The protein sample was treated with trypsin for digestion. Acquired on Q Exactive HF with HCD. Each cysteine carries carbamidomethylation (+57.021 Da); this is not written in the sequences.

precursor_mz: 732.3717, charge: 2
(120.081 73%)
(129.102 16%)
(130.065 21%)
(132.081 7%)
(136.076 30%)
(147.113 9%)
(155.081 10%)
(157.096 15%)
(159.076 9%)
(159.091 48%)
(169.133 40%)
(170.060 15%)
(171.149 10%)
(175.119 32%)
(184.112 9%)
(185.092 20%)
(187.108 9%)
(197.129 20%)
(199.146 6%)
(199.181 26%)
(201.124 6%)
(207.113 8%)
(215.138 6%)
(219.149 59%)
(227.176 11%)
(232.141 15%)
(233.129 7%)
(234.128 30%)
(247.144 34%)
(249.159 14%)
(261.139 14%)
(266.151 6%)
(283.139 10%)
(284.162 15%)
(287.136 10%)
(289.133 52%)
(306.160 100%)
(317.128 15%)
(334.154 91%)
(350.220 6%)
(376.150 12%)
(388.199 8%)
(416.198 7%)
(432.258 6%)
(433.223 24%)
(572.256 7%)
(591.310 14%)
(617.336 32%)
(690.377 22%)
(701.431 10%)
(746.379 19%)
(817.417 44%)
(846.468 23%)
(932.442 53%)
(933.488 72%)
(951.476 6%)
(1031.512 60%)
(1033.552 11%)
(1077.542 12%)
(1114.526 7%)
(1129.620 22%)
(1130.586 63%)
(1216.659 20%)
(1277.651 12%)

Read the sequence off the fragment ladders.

The precursor appears at m/z 732.3717 with charge 2+; its neutral mass is 1462.729 Da.

y series from the C-terminal end, starting value H2O + H+ (19.018):
y1 175.119: +156.101 = R
y2 232.141: +57.022 = G
y4 432.258: +200.117 = a gap (could be L/I + S, or T + V, in either order)
y6 617.336: +185.078 = a gap (could be A + N, or G + Q, in either order)
y7 746.379: +129.043 = E
y8 817.417: +71.038 = A
y9 932.442: +115.025 = D
y10 1031.512: +99.070 = V
y11 1130.586: +99.074 = V
y12 1277.651: +147.065 = F
From the last y ion to the whole peptide (MH+): 186.09 = W

Starting from a proton (1.007), the b series reads from the N-terminus:
b2 334.154: +333.147 = a gap (could be F + W, in either order)
b3 433.223: +99.069 = V

That gives WFVVDAE[185.078][200.117]GR; these steps do not settle the rest.

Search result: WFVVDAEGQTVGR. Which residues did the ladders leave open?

185.078 = GQ (calculated 185.080)
200.117 = TV (calculated 200.116)
Peptide mass: 1462.720 Da (calculated).

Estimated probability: 90%
Labelled peaks: 120.081 is imm F | 129.102 is VG-CO internal | 157.096 is VG internal | 159.091 is imm W | 171.149 is VV-CO internal | 175.119 is y1 | 199.146 is VV internal | 201.124 is TV internal | 232.141 is y2 | 287.136 is GQT internal | 306.160 is a2 | 334.154 is b2 | 432.258 is y4 | 433.223 is b3 | 617.336 is y6 | 746.379 is y7 | 817.417 is y8 | 932.442 is y9 | 1031.512 is y10 | 1130.586 is y11 | 1277.651 is y12
Likely co-fragmented peptide: FVSPVSGVVTSVER, charge 2, m/z 731.90; its peaks: 247.144 is b2 | 591.310 is y5 | 690.377 is y6 | 846.468 is y8 | 1129.620 is y11 | 1216.659 is y12